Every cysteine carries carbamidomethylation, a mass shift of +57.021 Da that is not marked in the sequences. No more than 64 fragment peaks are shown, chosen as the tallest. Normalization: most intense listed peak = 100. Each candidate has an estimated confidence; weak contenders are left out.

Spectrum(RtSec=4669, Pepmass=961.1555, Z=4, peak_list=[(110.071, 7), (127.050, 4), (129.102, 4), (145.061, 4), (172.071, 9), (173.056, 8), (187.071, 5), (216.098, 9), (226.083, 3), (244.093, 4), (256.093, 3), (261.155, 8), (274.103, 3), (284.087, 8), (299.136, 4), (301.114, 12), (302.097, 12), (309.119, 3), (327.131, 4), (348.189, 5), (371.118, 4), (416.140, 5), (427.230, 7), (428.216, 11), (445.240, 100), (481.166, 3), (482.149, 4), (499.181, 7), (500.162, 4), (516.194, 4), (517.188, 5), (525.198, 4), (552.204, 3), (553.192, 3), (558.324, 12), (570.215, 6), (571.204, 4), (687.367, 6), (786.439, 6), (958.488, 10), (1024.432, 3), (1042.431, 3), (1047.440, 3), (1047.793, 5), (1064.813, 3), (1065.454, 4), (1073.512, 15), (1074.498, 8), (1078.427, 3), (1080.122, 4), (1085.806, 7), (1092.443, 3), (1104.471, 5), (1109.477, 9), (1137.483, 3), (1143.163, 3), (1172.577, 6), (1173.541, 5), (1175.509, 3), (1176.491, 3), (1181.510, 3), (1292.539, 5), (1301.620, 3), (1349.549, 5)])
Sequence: N(+0.98)GENTANGEENGAHTIANNHTDM(+15.99)MEVDGDVEIPSNK, probability 85%; other, probability 15%
Modifications: deamidation on N1 and oxidation on M23
Monoisotopic mass: 3840.6075 Da
Precursor error: -3.8 ppm
Share of listed intensity explained: 72%
Cleavages seen: 14 of 35
Organism: Mus musculus
Observed mass: 3840.593 Da
Order taken from the database: N1-G2, A6-M24, G28-D29, N35-K36
Fragment matches: 110.071 H immonium; 129.102 y_1-H2O; 145.061 a_2; 172.071 int NG; 173.056 b_2; 187.071 int GE; 216.098 int NT; 226.083 int EN-H2O; 244.093 int EN; 261.155 y_2; 274.103 a_3; 284.087 b_3-H2O; 299.136 int PSN; 301.114 int GEN; 302.097 b_3; 348.189 y_3; 416.140 b_4; 427.230 y_4-H2O; 428.216 y_4-NH3; 445.240 y_4; 499.181 b_5-H2O; 500.162 b_5-NH3; 517.188 b_5; 558.324 y_5; 570.215 b_6-H2O; 571.204 b_6-NH3; 687.367 y_6; 786.439 y_7; 958.488 y_9; 1065.454 b_21-H2O 2+; 1073.512 y_10; 1172.577 y_11; 1301.620 y_12

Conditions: The sample was obtained from Mus musculus. Digestion of the proteins employed trypsin. For these spectra the fragmentation method was HCD.